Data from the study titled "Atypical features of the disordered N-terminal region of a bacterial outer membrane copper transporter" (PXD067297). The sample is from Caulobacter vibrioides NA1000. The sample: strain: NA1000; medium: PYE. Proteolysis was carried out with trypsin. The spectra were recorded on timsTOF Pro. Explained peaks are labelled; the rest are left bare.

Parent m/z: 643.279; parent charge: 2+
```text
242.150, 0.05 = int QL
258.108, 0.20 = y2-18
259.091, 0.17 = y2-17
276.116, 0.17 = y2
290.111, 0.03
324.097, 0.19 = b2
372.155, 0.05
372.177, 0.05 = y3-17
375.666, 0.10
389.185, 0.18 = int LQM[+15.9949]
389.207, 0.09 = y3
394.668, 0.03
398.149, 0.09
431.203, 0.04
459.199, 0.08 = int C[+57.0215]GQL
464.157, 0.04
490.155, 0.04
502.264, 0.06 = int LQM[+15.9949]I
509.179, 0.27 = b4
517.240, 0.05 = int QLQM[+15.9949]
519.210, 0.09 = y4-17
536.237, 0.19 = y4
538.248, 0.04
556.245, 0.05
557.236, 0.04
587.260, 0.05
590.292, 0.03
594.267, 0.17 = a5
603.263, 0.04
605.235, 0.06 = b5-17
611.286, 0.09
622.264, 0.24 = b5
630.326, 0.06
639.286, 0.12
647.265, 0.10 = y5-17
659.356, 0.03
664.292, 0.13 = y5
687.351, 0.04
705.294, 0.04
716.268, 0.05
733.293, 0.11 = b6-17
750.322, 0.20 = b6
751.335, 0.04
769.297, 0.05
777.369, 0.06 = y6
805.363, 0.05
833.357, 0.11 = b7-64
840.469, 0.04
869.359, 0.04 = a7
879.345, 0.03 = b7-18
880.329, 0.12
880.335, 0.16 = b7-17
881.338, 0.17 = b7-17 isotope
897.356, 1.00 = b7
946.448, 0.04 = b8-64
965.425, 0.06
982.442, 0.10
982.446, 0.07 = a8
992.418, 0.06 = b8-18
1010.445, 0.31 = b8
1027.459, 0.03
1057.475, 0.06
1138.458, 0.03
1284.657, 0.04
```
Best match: YC[+57.0215]GQLQM[+15.9949]IQE 99%
Formula: C53H84N14O19S2
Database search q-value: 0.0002
Protein's organism: Homo sapiens
Termini: one end was not made by the enzyme